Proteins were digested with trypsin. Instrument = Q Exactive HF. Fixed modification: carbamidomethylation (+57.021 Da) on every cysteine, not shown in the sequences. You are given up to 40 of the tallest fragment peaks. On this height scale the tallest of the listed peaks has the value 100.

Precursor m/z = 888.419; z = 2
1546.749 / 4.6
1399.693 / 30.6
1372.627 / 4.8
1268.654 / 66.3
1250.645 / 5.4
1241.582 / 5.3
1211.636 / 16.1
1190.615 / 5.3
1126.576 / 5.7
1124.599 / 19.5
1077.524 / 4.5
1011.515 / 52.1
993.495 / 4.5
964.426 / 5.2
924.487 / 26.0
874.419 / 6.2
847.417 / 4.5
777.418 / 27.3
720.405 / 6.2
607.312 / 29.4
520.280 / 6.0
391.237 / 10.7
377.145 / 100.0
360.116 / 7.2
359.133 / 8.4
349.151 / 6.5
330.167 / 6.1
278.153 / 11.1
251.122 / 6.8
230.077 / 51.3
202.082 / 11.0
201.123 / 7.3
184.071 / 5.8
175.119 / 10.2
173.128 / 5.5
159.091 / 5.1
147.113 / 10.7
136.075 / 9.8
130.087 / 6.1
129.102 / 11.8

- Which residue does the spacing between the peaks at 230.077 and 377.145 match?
  The distance between the peaks is 147.068, which fits the residue mass of phenylalanine (F), 147.068.

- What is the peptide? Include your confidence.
  NDFMGSLSFGISELMK, almost certain, 99%

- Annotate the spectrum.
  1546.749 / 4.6 y14
1399.693 / 30.6 y13
1372.627 / 4.8 ?
1268.654 / 66.3 y12
1250.645 / 5.4 y12-H2O
1241.582 / 5.3 ?
1211.636 / 16.1 y11
1190.615 / 5.3 ?
1126.576 / 5.7 ?
1124.599 / 19.5 y10
1077.524 / 4.5 ?
1011.515 / 52.1 y9
993.495 / 4.5 ?
964.426 / 5.2 ?
924.487 / 26.0 y8
874.419 / 6.2 ?
847.417 / 4.5 ?
777.418 / 27.3 y7
720.405 / 6.2 ?
607.312 / 29.4 y5
520.280 / 6.0 y4
391.237 / 10.7 y3
377.145 / 100.0 b3
360.116 / 7.2 b3-NH3
359.133 / 8.4 b3-H2O
349.151 / 6.5 a3
330.167 / 6.1 internal ISE
278.153 / 11.1 y2
251.122 / 6.8 ?
230.077 / 51.3 b2
202.082 / 11.0 a2
201.123 / 7.3 internal SL
184.071 / 5.8 ?
175.119 / 10.2 ?
173.128 / 5.5 internal SL-CO
159.091 / 5.1 ?
147.113 / 10.7 y1
136.075 / 9.8 ?
130.087 / 6.1 y1-NH3
129.102 / 11.8 y1-H2O

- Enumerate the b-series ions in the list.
  b2 and b3.